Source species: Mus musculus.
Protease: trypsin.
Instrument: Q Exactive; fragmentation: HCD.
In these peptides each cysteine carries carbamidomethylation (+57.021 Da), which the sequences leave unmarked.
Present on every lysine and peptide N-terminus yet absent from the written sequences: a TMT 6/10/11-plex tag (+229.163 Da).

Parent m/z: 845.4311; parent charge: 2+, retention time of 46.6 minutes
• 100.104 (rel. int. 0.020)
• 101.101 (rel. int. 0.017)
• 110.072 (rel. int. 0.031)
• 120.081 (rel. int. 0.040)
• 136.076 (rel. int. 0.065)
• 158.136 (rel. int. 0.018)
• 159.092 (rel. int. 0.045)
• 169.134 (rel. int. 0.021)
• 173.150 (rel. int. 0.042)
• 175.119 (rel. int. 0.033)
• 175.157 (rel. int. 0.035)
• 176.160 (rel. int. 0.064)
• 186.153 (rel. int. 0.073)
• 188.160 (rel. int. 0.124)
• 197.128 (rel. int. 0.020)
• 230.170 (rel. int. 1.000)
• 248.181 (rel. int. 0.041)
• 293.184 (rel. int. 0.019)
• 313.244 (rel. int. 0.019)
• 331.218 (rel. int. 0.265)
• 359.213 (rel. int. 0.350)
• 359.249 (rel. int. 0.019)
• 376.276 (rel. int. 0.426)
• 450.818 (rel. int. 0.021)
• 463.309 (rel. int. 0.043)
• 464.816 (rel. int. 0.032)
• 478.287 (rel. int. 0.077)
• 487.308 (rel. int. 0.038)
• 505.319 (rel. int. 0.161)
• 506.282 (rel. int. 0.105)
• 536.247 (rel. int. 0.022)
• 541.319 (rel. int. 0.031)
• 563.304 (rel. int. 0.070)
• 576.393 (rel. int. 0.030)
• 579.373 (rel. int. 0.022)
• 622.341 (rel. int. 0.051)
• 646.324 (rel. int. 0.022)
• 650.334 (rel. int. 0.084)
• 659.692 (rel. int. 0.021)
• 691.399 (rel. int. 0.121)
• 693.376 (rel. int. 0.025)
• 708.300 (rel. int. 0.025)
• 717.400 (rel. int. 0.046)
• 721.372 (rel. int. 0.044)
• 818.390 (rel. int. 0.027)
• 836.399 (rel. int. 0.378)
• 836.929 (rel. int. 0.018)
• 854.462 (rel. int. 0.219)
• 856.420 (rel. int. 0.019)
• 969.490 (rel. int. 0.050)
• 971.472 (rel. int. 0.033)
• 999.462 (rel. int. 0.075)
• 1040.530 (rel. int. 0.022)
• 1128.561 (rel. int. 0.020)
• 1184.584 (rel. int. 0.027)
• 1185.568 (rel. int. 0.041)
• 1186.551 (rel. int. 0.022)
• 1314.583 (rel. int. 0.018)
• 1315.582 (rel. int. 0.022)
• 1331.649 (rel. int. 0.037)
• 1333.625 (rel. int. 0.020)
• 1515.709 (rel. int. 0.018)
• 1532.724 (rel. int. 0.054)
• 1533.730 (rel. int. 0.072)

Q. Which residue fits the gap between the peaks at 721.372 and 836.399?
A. The two peaks differ by 115.027; this matches aspartate (D), residue mass 115.027.

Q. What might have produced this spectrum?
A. EFGSADYWEK (confidence 99%)

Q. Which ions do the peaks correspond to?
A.
| m/z | ion |
|---|---|
| 120.081 | imm F |
| 136.076 | imm Y |
| 159.092 | imm W |
| 230.170 | intact tag |
| 331.218 | a1 |
| 359.213 | b1 |
| 359.249 | y1-17 |
| 376.276 | y1 |
| 478.287 | a2 |
| 487.308 | y2-18 |
| 505.319 | y2 |
| 506.282 | b2 |
| 563.304 | b3 |
| 622.341 | a4 |
| 650.334 | b4 |
| 691.399 | y3 |
| 693.376 | a5 |
| 721.372 | b5 |
| 818.390 | b6-18 |
| 836.399 | b6 |
| 854.462 | y4 |
| 969.490 | y5 |
| 971.472 | a7 |
| 999.462 | b7 |
| 1040.530 | y6 |
| 1184.584 | y8 |
| 1314.583 | b9 |
| 1315.582 | b9 isotope |
| 1331.649 | y9 |

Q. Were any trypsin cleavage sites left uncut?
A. The peptide contains none.

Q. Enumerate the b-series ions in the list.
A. b1, b2, b3, b4, b5, b6, b7 and b9.